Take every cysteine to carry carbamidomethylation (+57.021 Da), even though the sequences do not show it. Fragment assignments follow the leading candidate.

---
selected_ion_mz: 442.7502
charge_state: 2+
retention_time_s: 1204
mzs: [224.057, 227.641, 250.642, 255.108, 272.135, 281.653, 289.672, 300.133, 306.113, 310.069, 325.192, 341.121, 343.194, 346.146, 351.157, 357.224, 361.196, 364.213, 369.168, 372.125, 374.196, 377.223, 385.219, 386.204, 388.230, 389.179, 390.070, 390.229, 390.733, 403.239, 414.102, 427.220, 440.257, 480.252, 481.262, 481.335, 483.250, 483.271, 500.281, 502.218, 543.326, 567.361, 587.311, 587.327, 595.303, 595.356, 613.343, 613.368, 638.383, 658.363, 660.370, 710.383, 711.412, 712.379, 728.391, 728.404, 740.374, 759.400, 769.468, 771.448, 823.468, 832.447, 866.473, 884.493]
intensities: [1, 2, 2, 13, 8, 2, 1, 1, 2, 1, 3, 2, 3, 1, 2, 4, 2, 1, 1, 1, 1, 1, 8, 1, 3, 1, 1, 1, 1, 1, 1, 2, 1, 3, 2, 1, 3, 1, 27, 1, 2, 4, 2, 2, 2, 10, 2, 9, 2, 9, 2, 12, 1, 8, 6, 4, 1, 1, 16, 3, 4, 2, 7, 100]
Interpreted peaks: {"y4^2+": 250.642, "b2-NH3": 255.108, "b2": 272.135, "a3": 357.224, "b3": 385.219, "y3-NH3": 386.204, "y4-NH3": 483.250, "y4": 500.281, "a5": 567.361, "b5": 595.356, "y5": 613.368, "b6": 710.383, "y6": 769.468, "parent": 884.493}
Match: DRIPLDR [highly likely]
Molecular formula: C37H65N13O12; Calculated mass: 883.4876 Da; Precursor error: -1.9 ppm; Intensity explained: 65%; Bonds covered: 5 of 6; Taxon: Caulobacter vibrioides; Neutral mass: 883.486 Da; Stretches of unproven order: P4-L5

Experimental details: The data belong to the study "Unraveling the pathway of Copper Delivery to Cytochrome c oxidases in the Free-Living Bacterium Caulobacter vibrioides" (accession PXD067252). In terms of species, the sample is from Caulobacter vibrioides NA1000. Sample conditions: strain: NA1000; material: whole cells. Digestion enzyme: trypsin. Acquired on timsTOF Pro.